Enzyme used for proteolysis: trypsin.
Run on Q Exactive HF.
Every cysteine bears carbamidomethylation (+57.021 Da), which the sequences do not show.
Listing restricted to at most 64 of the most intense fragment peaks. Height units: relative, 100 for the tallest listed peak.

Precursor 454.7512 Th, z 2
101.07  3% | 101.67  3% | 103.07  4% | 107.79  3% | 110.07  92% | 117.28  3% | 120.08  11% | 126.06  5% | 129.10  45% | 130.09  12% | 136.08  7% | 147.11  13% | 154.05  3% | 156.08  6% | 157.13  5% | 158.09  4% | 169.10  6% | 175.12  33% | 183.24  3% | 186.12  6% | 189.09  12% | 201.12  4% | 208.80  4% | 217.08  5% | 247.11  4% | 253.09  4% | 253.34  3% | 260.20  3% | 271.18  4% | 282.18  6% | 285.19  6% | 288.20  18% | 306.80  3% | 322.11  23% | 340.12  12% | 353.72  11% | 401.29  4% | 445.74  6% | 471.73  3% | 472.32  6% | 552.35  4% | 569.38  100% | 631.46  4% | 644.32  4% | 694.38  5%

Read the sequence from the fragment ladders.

The 2+ precursor ion, m/z 454.7512, has neutral mass 907.488 Da.

The y series is read from the C-terminus and starts from water plus a proton (19.018):
y1 175.12: +156.10 = R
y2 288.20: +113.08 = L/I
y3 401.29: +113.09 = L/I
y4 472.32: +71.03 = A
y5 569.38: +97.06 = P
Between the last y ion and the whole peptide (MH+): 339.12 = an unread stretch

Result: [339.12 Da]PALLR, incomplete where a mass is shown. L = Leu or Ile.

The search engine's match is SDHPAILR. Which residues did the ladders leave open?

SDH weighs 339.118, for the gap of 339.12.
Its calculated mass is 907.488 Da, and the precursor gives 907.488.

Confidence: 0.99
Matched peaks:
y5+: 569.38
immonium H: 110.07
y1+: 175.12
b3-H2O+: 322.11
y2+: 288.20
b3+: 340.12
y6++: 353.72
y4+: 472.32
internal PAI: 282.18
internal PA: 169.10
y5++: 285.19
y5-NH3+: 552.35
y3+: 401.29
y2-NH3+: 271.18
internal DH: 253.09
y1-NH3+: 158.09